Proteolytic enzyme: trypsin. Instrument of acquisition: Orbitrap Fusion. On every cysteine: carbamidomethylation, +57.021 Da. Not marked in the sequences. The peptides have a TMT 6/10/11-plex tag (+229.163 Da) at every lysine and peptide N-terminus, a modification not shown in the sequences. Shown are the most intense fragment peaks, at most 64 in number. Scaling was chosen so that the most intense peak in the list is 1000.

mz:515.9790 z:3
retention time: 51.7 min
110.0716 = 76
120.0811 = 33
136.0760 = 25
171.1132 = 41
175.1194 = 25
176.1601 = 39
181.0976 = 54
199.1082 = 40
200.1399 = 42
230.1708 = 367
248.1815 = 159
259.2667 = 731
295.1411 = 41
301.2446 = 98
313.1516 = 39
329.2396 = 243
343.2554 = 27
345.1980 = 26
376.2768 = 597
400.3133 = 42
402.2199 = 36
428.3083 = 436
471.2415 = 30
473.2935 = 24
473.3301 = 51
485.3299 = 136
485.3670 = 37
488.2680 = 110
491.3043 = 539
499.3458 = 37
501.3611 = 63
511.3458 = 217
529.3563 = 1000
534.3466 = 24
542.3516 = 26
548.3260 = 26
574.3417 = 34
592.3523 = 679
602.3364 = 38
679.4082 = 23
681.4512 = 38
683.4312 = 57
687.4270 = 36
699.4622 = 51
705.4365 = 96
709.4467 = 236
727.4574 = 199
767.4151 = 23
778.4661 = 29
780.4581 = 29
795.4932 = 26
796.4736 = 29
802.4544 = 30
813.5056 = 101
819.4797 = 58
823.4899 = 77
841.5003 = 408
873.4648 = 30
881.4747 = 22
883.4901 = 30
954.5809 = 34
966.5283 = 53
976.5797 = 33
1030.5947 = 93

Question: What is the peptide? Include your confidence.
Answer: VVTPTNLTDK
Probability correct: 0.99

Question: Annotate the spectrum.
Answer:
b(3): 529.3563
y(3): 592.3523
y(1): 376.2768
y(2): 491.3043
b(2): 428.3083
b(6): 841.5003
cleaved tag: 230.1708
b(1): 329.2396
b(5)-H2O: 709.4467
b(3)-H2O: 511.3458
b(5): 727.4574
a(6): 813.5056
a(1): 301.2446
y(4): 705.4365
b(6)-H2O: 823.4899
a(3): 501.3611
y(5): 819.4797
internal TP-H2O: 181.0976
a(5): 699.4622
a(2): 400.3133
internal TP-CO: 171.1132
internal PTN-H2O: 295.1411
internal TP: 199.1082
internal PTN: 313.1516
y(4)-H2O: 687.4270
b(7): 954.5809
y(3)-H2O: 574.3417
y(5)-NH3: 802.4544
y(2)-H2O: 473.2935

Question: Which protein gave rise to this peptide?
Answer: Chaperone protein DnaJ (dnaJ, P17631), residues 332 to 341.